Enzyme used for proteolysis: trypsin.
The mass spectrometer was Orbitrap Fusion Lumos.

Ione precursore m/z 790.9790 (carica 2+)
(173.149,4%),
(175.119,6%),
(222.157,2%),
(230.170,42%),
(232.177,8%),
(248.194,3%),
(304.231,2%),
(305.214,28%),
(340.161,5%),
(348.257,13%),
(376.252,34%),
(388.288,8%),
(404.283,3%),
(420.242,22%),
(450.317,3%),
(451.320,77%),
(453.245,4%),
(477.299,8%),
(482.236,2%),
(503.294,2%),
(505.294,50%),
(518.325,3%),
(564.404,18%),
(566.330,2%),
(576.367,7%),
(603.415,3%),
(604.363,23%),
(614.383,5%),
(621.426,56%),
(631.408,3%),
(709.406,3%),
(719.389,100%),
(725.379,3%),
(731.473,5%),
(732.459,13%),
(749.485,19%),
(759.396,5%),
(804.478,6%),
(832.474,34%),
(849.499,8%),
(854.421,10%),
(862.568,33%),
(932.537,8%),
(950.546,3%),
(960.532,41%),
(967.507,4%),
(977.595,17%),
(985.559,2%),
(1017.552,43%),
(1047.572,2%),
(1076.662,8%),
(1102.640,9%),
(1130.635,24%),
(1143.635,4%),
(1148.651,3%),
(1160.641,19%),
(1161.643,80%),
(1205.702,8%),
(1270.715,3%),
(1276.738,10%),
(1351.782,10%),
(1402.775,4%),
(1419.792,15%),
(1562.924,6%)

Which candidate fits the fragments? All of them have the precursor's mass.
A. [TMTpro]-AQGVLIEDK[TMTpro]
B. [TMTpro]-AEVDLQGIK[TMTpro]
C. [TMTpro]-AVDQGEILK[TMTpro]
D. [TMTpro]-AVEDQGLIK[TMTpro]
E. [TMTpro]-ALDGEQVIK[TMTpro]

B
Per candidate, the matched b and y ions number 4 for A, 16 for B, 6 for C, 10 for D and 8 for E.

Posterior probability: 99%
Fragment matches: 305.214 [intact tag], 348.257 [a1], 376.252 [b1], 451.320 [y1], 477.299 [a2], 505.294 [b2], 564.404 [y2], 576.367 [a3], 603.415 [y3-18], 604.363 [b3], 621.426 [y3], 719.389 [b4], 731.473 [y4-18], 732.459 [y4-17], 749.485 [y4], 804.478 [a5], 832.474 [b5], 862.568 [y5], 932.537 [a6], 960.532 [b6], 977.595 [y6], 1017.552 [b7], 1076.662 [y7], 1102.640 [a8], 1130.635 [b8], 1205.702 [y8]